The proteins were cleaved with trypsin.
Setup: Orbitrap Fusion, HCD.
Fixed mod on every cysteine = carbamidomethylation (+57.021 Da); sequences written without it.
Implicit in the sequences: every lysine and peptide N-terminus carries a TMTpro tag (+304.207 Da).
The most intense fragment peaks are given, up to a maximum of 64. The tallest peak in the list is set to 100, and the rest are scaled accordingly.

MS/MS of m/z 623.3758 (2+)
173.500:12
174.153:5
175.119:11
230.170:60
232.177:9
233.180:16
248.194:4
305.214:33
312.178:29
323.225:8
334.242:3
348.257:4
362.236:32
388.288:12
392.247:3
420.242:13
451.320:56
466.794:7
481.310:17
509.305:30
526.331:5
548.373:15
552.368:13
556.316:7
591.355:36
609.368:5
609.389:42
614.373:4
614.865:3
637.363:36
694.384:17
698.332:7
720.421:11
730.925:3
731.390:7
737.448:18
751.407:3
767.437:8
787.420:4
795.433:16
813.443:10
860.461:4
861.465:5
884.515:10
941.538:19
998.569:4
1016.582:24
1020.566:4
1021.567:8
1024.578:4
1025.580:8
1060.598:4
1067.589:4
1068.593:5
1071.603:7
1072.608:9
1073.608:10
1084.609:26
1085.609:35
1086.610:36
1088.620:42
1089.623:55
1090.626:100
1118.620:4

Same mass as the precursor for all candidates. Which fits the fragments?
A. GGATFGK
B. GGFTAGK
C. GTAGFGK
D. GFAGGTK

Select D (GFAGGTK). Count of matched b and y ions: 4 for A, 4 for B, 4 for C and 10 for D.

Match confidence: 0.95
What each peak is: y1 (451.32), y2 (552.37), y3 (609.39), y5 (737.45), y6 (884.52), b1 (362.24), b2 (509.31), b4 (637.36), b5 (694.38), b6 (795.43), y5-NH3 (720.42), a1 (334.24), a2 (481.31), a4 (609.37), a6 (767.44), parent-H2O^2 (614.37), parent-NH3^2 (614.87), intact tag (305.21)